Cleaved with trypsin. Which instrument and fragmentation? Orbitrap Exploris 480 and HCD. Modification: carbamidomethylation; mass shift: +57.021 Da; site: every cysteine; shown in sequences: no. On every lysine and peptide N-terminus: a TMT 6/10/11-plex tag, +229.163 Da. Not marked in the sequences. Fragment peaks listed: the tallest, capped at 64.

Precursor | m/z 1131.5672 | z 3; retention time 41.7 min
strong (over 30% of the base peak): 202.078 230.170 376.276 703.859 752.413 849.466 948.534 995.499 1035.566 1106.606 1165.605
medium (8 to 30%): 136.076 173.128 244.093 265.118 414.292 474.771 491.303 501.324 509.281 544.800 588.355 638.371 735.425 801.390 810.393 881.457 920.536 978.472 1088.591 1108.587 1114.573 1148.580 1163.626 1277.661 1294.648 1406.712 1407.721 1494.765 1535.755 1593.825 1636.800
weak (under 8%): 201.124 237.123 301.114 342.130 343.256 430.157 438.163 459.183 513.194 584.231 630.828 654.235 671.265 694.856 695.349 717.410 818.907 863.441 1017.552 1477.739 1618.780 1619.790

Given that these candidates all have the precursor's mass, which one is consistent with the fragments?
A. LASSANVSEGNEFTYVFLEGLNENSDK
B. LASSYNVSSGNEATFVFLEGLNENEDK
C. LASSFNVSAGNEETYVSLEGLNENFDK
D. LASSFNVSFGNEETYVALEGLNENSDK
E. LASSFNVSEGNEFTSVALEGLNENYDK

Select C (LASSFNVSAGNEETYVSLEGLNENFDK). In terms of matched b and y ions, the counts are 11 for A, 8 for B, 26 for C, 10 for D and 12 for E.

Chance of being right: 0.99
Identified fragments: 136.076 Imm-Y, 173.128 int. SL-CO, 201.124 int. SL, 230.170 intact tag, 237.123 int. TY-CO, 244.093 int. NE, 265.118 int. TY, 301.114 int. GNE, 343.256 b1, 376.276 y1, 414.292 b2, 430.157 int. GNEE, 491.303 y2, 501.324 b3, 588.355 b4, 638.371 y3, 717.410 b5-H2O, 735.425 b5, 752.413 y4, 849.466 b6, 863.441 y5-H2O, 881.457 y5, 920.536 a7, 948.534 b7, 978.472 y6-NH3, 995.499 y6, 1017.552 b8-H2O, 1035.566 b8, 1088.591 b9-H2O, 1106.606 b9, 1108.587 y7, 1148.580 y8-NH3, 1163.626 b10, 1165.605 y8, 1277.661 b11, 1294.648 y9, 1406.712 b12, 1407.721 y10, 1477.739 y11-NH3, 1494.765 y11, 1535.755 b13, 1593.825 y12, 1618.780 b14-H2O, 1619.790 b14-NH3, 1636.800 b14